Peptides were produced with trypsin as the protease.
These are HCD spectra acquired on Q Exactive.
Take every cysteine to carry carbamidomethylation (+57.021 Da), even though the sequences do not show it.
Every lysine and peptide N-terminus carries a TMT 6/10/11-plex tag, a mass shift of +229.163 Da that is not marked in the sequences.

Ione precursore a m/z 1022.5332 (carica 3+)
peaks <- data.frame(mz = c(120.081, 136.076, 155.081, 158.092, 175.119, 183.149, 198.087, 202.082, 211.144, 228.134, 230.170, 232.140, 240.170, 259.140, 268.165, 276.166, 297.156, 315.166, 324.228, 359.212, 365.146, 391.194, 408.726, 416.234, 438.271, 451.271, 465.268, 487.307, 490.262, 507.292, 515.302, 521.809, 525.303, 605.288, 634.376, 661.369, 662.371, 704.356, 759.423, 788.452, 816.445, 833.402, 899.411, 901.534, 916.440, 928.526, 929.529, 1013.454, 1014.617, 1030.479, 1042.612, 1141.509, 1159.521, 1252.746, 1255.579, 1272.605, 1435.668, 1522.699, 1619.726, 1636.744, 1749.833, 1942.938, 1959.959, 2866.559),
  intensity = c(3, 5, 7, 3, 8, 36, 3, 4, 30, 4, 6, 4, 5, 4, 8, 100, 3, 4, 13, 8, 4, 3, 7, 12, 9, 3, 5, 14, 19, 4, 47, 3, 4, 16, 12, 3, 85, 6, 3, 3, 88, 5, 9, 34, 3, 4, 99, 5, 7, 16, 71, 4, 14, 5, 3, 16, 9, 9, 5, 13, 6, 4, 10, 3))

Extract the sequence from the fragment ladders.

Precursor (3+) at m/z 1022.5332: neutral mass 3064.578 Da.

The y-ion series, read from the C-terminus, with a start of 19.018 (water plus a proton):
y1 175.119: +156.101 = R
y2 276.166: +101.047 = T
y3 391.194: +115.028 = D
y4 490.262: +99.068 = V
y5 605.288: +115.026 = D
y6 704.356: +99.068 = V
y7 833.402: +129.046 = E
Step from the final y ion to the whole peptide (MH+): 2232.18 = a stretch of undetermined residues

In the b series, reading runs from the N-terminus and begins at a proton (1.007):
b1 359.212: +358.205 = E with the terminal +229.16
b2 416.234: +57.022 = G
b3 515.302: +99.068 = V
b4 662.371: +147.069 = F
b5 759.423: +97.052 = P
b6 816.445: +57.022 = G
b7 929.529: +113.084 = L/I
b8 1042.612: +113.083 = L/I
b10 1252.746: +210.134 = possibly L/I + P (order not shown)

Joining the ladders at b 1252.746 and y 833.402: 980.44 = a stretch of undetermined residues

These singly charged ions give only part of the sequence: EGVFPGLL[210.134 Da][980.44 Da]EVDVDTR. L is written for L/I.

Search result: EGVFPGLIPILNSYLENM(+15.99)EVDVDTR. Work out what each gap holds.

- PI: calculated 210.137, observed 210.134
- LNSYLENM(+15.99): calculated 980.427, observed 980.44
Calculated mass 3064.563 Da; observed 3064.578 Da.

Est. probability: 99%
Peak labels: y1 175.119, y2 276.166, y3 391.194, y4 490.262, y5 605.288, y6 704.356, y7 833.402, b1 359.212, b2 416.234, b3 515.302, b4 662.371, b5 759.423, b6 816.445, b7 929.529, b8 1042.612, b10 1252.746, y1-17 158.092, y2-17 259.140, y8-64 916.440, y9-64 1030.479, y10-64 1159.521, y11-64 1272.605, y12-64 1435.668, y13-64 1522.699, y14-64 1636.744, y15-64 1749.833, y17-64 1959.959, a3 487.307, a4 634.376, a6 788.452, a7 901.534, a8 1014.617, int. PG 155.081, int. IP-28 183.149, int. NS 202.082, int. IP 211.144, int. LN 228.134, int. PGL 268.165, int. LNS-18 297.156, int. LNS 315.166, int. LIP 324.228, int. NSY 365.146, int. PILN 438.271, int. PILNS 525.303, immonium F 120.081, immonium Y 136.076, whole tag 230.170